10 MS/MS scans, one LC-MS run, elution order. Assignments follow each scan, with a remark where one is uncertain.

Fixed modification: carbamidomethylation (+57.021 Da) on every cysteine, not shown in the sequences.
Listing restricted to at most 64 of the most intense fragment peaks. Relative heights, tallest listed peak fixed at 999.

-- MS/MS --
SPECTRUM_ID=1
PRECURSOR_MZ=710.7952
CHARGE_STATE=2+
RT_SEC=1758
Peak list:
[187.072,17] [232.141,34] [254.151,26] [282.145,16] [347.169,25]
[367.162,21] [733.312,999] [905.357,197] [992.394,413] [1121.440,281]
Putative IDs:
1. EGIESGDP[Oxidation]GTDDGR [70%]
Matched peaks: y2 (232.141) | y3 (347.169) | y7 (733.312) | y7++ (367.162) | y9 (905.357) | y10 (992.394) | y11 (1121.440) | b2 (187.072) | b3-H2O (282.145)

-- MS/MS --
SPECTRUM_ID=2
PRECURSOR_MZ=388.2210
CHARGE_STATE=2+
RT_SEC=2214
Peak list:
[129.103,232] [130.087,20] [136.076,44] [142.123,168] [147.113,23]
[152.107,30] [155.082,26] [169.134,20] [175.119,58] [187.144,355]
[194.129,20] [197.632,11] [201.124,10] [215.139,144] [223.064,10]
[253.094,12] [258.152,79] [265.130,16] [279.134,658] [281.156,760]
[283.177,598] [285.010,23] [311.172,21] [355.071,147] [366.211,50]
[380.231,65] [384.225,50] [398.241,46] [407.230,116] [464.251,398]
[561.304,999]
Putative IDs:
1. ITPGKPY [95%]
Matched peaks: y2 (279.134) | y3 (407.230) | y4 (464.251) | y5 (561.304) | y5++ (281.156) | b2 (215.139) | a2 (187.144) | PG internal (155.082) | PGK internal (283.177) | PGKP internal (380.231) | TPGK internal (384.225) | imm Y (136.076)

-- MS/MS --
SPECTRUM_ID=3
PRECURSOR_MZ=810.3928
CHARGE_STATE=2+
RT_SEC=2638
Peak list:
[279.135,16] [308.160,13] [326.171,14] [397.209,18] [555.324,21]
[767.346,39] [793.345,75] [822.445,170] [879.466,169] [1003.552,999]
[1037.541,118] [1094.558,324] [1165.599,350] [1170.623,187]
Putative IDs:
1. GPNGEAGSAGPP[Oxidation]GPP[Oxidation]GLR [35%]
Matched peaks: y5 (555.324) | y8 (822.445) | y9 (879.466) | y11 (1037.541) | y12 (1094.558) | y13 (1165.599)

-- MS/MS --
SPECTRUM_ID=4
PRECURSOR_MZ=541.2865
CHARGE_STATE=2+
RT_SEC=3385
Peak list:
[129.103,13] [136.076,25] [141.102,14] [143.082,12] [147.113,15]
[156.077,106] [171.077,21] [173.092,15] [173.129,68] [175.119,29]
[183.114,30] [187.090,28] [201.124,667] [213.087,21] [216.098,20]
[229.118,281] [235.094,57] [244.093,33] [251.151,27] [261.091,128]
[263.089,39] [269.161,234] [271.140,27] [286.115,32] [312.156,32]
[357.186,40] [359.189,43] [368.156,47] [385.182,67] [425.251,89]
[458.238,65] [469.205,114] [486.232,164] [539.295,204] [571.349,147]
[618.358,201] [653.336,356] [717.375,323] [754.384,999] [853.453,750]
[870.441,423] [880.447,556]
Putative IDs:
1. DIVTNNGVIH [99%]
Matched peaks: y1 (156.077) | y2 (269.161) | y4 (425.251) | y5 (539.295) | y6 (653.336) | y7 (754.384) | y8 (853.453) | b2 (229.118) | y2-H2O (251.151) | a2 (201.124) | TN internal (216.098) | NGV internal (271.140) | NNG internal (286.115) | NNGV internal (385.182)

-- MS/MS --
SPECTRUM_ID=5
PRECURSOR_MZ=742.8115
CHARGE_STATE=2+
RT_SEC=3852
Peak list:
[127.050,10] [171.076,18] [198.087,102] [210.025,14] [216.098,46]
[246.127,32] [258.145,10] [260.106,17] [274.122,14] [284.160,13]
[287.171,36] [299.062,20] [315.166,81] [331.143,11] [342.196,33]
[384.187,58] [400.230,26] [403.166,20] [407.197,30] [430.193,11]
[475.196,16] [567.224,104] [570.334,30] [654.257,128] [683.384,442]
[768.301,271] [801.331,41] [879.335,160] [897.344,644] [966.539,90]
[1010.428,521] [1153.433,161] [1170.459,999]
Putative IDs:
1. [Carbamyl]-TAVCIENSCMEK [90%]
Matched peaks: y3 (407.197) | y4 (567.224) | y5 (654.257) | y6 (768.301) | y7 (897.344) | y8 (1010.428) | y9 (1170.459) | b2 (216.098) | b3 (315.166) | b4 (475.196) | y2-H2O (258.145) | y7-H2O (879.335) | y9-NH3 (1153.433) | b2-H2O (198.087) | a3 (287.171) | CI-CO internal (246.127) | VC internal (260.106) | CI internal (274.122) | AVC internal (331.143) | CIE internal (403.166)

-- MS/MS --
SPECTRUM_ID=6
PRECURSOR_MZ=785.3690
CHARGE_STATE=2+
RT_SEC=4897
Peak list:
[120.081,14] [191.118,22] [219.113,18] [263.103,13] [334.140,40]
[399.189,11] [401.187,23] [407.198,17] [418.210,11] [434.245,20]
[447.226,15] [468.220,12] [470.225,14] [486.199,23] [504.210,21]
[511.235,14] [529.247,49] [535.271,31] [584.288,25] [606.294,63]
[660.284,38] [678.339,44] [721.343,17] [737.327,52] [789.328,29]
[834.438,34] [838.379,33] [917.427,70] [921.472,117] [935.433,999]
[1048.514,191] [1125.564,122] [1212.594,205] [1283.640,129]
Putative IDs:
1. AFN[Deamidated]STLPTMAQMEK [90%]
Matched peaks: y3 (407.198) | y5 (606.294) | y6 (737.327) | y7 (838.379) | y8 (935.433) | y8++ (468.220) | y9 (1048.514) | b2 (219.113) | b3 (334.140) | y8-H2O (917.427) | b5-H2O (504.210) | a2 (191.118) | FN[Deamidated] internal (263.103) | PTMA internal (401.187) | PTMAQ internal (529.247) | PTMAQM internal (660.284) | imm F (120.081)

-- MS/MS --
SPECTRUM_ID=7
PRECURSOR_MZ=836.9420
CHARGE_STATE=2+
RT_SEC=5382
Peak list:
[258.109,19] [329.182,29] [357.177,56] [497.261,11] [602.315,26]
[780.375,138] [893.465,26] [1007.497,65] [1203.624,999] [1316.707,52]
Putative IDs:
1. [Carbamyl]-VDVIPVNLPGEHGQR [85%]
Matched peaks: y4 (497.261) | y7 (780.375) | y8 (893.465) | y9 (1007.497) | y11 (1203.624) | y11++ (602.315) | y12 (1316.707) | b2 (258.109) | b3 (357.177) | a3 (329.182)

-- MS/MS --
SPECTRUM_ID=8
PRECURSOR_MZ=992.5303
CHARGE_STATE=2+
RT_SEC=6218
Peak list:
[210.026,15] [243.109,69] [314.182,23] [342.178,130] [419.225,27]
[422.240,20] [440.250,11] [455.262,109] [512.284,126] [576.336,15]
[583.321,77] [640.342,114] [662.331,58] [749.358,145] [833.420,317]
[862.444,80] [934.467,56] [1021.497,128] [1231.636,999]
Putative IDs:
1. [Carbamyl]-QAVLGAGLPISTPCTTINK [90%]
Matched peaks: y5 (576.336) | y7 (833.420) | y8 (934.467) | y9 (1021.497) | y11 (1231.636) | b2 (243.109) | b3 (342.178) | b4 (455.262) | b5 (512.284) | b6 (583.321) | b7 (640.342) | a3 (314.182)

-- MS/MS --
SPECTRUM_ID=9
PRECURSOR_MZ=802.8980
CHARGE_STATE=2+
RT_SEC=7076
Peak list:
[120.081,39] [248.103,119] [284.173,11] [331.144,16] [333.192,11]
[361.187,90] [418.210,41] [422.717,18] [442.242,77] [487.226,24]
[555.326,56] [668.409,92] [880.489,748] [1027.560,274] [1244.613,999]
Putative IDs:
1. [Carbamyl]-GFLGCFPDIIGTHK [90%]
Matched peaks: y2 (284.173) | y4 (442.242) | y5 (555.326) | y6 (668.409) | y8 (880.489) | y9 (1027.560) | y11 (1244.613) | b2 (248.103) | b3 (361.187) | b4 (418.210) | a3 (333.192) | LGC internal (331.144) | imm F (120.081)

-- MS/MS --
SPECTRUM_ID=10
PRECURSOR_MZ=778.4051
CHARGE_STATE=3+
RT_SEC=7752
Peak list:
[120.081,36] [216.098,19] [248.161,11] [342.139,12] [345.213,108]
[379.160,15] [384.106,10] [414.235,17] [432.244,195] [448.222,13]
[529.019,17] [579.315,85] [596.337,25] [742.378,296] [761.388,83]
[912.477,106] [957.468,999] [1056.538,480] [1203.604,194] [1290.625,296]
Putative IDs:
1. IGQTTLTGSALSFVSQYFSPTK [90%]
Matched peaks: y2 (248.161) | y3 (345.213) | y4 (432.244) | y5 (579.315) | y6 (742.378) | y8 (957.468) | y9 (1056.538) | y10 (1203.604) | y4-H2O (414.235) | b6-H2O (596.337) | b10-H2O (912.477) | SQ internal (216.098) | SQY internal (379.160) | imm F (120.081)

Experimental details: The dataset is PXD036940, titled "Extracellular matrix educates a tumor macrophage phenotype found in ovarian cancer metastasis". Species sampled: Homo sapiens. Experimental condition: clinical group: ovarian cancer metastasis; extract: ECM enrichment, urea solubilization, trypsin digest. Digestion: trypsin. For these measurements the instrument was Q Exactive.